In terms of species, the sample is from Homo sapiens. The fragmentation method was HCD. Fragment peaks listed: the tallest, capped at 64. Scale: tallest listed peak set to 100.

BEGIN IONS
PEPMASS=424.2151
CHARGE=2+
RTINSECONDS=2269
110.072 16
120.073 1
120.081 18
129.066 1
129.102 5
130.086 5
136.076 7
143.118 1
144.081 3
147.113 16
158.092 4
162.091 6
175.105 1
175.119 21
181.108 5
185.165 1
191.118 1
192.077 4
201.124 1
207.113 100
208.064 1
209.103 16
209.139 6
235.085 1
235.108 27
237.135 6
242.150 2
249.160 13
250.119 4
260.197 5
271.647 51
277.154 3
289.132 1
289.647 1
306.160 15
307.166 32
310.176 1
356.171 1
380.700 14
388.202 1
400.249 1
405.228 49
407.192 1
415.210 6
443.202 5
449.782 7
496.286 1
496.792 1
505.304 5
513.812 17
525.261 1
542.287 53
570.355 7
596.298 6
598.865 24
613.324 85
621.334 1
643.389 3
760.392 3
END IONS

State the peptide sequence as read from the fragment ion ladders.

The precursor's neutral mass is 846.416 Da, given m/z 424.2151 and charge 2+.

The y-ion series, read from the C-terminus, with a start of 19.018 (water plus a proton):
y1 175.119: +156.101 = R
y2 306.160: +131.041 = M
y3 405.228: +99.068 = V
y4 542.287: +137.059 = H
y5 613.324: +71.037 = A
y6 760.392: +147.068 = F
Beyond the last y ion, up to the whole peptide (MH+): 87.03 = S

b ladder, read from the N-terminal end, beginning with a proton (1.007):
b2 235.108: +234.101 = a gap that fits A + Y, or F + S, or H + P (order open)
b4 443.202: +208.094 = a gap that fits A + H (order open)
Beyond the last b ion, up to the whole peptide (MH+, less water): 386.21 = a gap of unknown composition

The matched peptide reads SFAHVMR and has a calculated mass of 846.417 Da.

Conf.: very high, 99%
Peak assignments: 110.072: imm(H), 120.081: imm(F), 158.092: y1-NH3, 175.119: y1, 181.108: int. AH-CO, 207.113: a2, 209.103: int. AH, 209.139: int. HV-CO, 235.108: b2, 237.135: int. HV, 271.647: y4^2+, 289.132: y2-NH3, 306.160: y2, 307.166: y5^2+, 356.171: int. FAH, 380.700: y6^2+, 388.202: y3-NH3, 405.228: y3, 415.210: parent-H2O^2+, 443.202: b4, 525.261: y4-NH3, 542.287: y4, 596.298: y5-NH3, 613.324: y5, 760.392: y6